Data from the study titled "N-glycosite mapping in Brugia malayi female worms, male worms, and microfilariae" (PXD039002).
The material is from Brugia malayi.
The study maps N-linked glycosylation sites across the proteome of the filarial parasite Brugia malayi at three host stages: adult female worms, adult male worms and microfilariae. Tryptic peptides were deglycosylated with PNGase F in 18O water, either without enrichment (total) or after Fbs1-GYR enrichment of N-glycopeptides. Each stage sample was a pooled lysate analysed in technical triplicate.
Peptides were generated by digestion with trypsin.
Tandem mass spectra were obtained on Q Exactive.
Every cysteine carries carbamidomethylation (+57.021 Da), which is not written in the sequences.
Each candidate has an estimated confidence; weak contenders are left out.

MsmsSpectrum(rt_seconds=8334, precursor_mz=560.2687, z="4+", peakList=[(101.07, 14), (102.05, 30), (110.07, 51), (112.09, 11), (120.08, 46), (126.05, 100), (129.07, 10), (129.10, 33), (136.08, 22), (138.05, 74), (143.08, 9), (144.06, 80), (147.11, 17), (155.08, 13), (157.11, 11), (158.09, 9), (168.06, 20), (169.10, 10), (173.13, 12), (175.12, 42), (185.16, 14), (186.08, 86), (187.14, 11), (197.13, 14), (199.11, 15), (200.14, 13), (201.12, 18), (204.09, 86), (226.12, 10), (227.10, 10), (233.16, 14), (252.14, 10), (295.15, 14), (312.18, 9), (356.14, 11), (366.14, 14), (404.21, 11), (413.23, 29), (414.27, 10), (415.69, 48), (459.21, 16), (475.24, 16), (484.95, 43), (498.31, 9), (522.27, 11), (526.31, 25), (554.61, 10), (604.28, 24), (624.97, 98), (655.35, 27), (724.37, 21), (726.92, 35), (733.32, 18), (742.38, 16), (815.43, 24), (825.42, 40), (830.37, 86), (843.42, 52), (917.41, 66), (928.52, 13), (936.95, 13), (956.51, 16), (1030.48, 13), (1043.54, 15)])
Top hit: RQQLESTISPEEYHR + O-linked sugar of composition HexNAc1Hex1 (+365.132 Da) (site open)
Reliability: probable
Fragment assignments:
ion	m/z
y1	175.12
y2	312.18
y3	475.24
y4	604.28
y5	733.32
y6	830.37
y6++	415.69
y7	917.41
y7++	459.21
y8	1030.48
b3	413.23
b4	526.31
b5	655.35
b6	742.38
b7	843.42
b8	956.51
b9	1043.54
b9++	522.27
y1-H2O	157.11
y1-NH3	158.09
y2-NH3	295.15
b6-H2O	724.37
b7-H2O	825.42
a4	498.31
a7	815.43
a8	928.52
HexNAc fragment oxonium	138.05
HexNAc fragment oxonium	144.06
HexNAc-2H2O oxonium	168.06
HexNAc-H2O oxonium	186.08
HexNAc oxonium	204.09
HexHexNAc oxonium	366.14
Y0+++	624.97
Y0++	936.95
internal IS-CO	173.13
internal PE-CO	199.11
internal IS	201.12
internal PE	227.10
internal PEE	356.14
immonium Q	101.07
immonium E	102.05
immonium H	110.07
immonium R-NH3	112.09
immonium Y	136.08